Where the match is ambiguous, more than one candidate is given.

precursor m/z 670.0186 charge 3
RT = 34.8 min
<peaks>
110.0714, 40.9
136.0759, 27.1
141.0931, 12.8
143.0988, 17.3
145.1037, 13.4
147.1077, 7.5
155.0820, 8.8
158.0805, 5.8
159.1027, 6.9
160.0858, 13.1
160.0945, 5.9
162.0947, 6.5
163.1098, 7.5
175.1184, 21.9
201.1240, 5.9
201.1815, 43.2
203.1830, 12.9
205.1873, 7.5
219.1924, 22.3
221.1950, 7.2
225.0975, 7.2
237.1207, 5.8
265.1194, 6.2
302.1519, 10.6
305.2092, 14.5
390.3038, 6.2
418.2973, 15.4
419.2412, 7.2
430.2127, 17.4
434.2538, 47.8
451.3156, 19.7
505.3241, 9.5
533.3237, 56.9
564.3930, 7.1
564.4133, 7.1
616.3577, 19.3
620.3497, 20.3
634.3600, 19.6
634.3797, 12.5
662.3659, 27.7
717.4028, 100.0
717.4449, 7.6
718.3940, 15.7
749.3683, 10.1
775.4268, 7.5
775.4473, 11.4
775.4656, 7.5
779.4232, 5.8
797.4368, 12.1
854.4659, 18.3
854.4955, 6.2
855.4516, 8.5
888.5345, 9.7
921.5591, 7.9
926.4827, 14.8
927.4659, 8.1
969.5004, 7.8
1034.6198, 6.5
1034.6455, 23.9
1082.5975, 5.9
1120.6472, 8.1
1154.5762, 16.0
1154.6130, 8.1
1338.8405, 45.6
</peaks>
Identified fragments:
y1	175.1184
y5	620.3497
y6	717.4028
y7	854.4659
y8	969.5004
b1	434.2538
b2	533.3237
b3	634.3797
b4	797.4368
b5	926.4827
b7	1154.5762
b3-H2O	616.3577
b4-H2O	779.4232
a2	505.3241
int PG	155.0820
int VT	201.1240
int TY	265.1194
int PGF	302.1519
imm H	110.0714
imm Y	136.0759
Interpretation: (itraq8)-EVTYELDHPGFQIR (99%)
Mods: an iTRAQ 8-plex tag on the N-terminus
Formula: C84[13C]7H138N23[15N]O27
Monoisotopic mass: 2007.0368 Da
Intensity explained: 46%
Backbone bonds with an ion: 10 of 13
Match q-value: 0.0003
Protein: CCR4-NOT transcription complex subunit 1 (Cnot1, Q6ZQ08)
Precursor neutral mass: 2007.034 Da

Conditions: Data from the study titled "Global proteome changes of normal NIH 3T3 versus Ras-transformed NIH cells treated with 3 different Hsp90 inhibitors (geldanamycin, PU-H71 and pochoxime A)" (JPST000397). Source species: Mus musculus. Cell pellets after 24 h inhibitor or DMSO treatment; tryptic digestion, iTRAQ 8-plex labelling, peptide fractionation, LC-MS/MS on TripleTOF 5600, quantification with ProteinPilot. The sample: material: cultured fibroblast cells; time: 24 h treatment; medium: DMEM with 10% fetal bovine serum; mixed in run: normal NIH-3T3 and Ras-transformed NIH-3T3 cells treated with vehicle (DMSO), geldanamycin, PU-H71 or pochoxime A. Protease: trypsin. Instrument: TripleTOF 5600.